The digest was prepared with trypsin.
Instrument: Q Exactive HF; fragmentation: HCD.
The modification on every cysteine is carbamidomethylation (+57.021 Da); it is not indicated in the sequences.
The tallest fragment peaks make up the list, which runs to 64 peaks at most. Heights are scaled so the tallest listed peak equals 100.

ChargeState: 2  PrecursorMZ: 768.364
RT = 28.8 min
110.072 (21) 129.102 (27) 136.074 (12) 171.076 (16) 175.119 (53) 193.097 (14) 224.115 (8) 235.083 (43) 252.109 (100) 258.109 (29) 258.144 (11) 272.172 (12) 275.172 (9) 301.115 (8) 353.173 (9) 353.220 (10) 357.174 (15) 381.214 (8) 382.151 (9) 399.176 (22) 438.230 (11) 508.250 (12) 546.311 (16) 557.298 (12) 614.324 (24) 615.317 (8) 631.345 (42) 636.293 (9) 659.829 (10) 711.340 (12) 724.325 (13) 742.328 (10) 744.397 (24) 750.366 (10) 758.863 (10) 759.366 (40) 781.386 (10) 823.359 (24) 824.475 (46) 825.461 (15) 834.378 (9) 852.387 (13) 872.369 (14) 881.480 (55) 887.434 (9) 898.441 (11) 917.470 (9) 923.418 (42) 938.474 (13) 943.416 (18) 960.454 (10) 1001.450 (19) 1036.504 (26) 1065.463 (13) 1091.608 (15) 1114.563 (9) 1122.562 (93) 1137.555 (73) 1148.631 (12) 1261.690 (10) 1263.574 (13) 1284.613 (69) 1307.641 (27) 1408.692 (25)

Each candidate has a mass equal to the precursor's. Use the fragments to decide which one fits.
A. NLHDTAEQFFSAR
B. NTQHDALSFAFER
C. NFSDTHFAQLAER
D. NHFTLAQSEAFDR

D: NHFTLAQSEAFDR. b and y ions that find a matching peak: 2 for A, 2 for B, 2 for C and 11 for D.

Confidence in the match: near certain
Marked peaks: 252.109 b(2), 1137.555 y(10), 1284.613 y(11), 175.119 y(1), 235.083 b(2)-NH3, 923.418 y(8), 759.366 parent-H2O++, 1036.504 y(9), 399.176 b(3), 110.072 immonium H, 724.325 y(6), 852.387 y(7), 711.340 y(12)++, 508.250 y(4), 382.151 b(3)-NH3, 834.378 y(7)-H2O, 224.115 a(2)